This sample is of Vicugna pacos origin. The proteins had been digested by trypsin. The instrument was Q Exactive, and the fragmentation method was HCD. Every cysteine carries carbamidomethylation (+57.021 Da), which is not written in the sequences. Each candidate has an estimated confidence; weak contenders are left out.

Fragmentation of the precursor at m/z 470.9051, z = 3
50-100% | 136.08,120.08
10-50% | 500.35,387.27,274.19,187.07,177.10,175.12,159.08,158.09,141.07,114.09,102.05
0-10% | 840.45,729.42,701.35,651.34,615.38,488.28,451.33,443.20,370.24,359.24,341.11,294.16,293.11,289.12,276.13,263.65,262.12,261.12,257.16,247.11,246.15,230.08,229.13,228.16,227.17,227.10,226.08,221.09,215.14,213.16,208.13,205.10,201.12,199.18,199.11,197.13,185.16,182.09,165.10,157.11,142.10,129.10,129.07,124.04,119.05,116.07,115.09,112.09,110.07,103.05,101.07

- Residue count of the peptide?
  12 amino acid residues.

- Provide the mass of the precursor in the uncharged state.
  1409.693 Da, obtained as 3 × (m/z − 1.00728).

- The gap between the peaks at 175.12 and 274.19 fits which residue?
  Here the gap is 99.07, a match for valine (V) with its residue mass of 99.07.

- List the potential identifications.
  GEYGFQNDILVR
Match confidence: very high

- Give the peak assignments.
  101.07 imm Q, 102.05 imm E, 112.09 imm R-NH3, 120.08 imm F, 136.08 imm Y, 157.11 y1-H2O, 158.09 y1-NH3, 159.08 a2, 175.12 y1, 177.10 internal-GF-CO, 185.16 internal-LV-CO, 187.07 b2, 199.18 internal-IL-CO, 205.10 internal-GF, 213.16 internal-LV, 221.09 internal-YG, 227.17 internal-IL, 230.08 internal-ND, 257.16 y2-NH3, 274.19 y2, 276.13 internal-FQ, 293.11 internal-EY, 370.24 y3-NH3, 387.27 y3, 500.35 y4, 615.38 y5, 729.42 y6, 840.45 y7-NH3

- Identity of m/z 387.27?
  The peak at m/z 387.27 comes from y3, that is, the last 3 residues (LVR), charge 1+.

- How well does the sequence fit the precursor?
  Since the calculated m/z is 470.9053, the error works out to -0.3 ppm.

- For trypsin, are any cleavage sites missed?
  It has none.